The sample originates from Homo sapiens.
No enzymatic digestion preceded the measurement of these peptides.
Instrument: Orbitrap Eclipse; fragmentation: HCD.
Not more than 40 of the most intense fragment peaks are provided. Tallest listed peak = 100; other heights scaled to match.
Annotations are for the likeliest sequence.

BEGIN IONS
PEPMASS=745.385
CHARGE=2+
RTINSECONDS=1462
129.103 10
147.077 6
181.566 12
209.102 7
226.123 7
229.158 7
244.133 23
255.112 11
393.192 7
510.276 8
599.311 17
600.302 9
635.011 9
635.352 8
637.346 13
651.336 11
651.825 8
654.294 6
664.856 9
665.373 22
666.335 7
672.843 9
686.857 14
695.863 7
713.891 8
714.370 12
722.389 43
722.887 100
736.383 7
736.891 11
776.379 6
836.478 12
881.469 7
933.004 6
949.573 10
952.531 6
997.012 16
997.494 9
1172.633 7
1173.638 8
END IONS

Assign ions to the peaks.
510.276 [y5] | 836.478 [y8] | 949.573 [y9] | 244.133 [b2] | 654.294 [b5] | 881.469 [b7] | 651.336 [b11++] | 686.857 [b12++] | 672.843 [y12-NH3++] | 226.123 [b2-H2O] | 736.383 [prec-H2O++] | 736.891 [prec-NH3++]

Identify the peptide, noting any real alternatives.
KDC(+57.02)HLARVPSHAV (confident, 99%)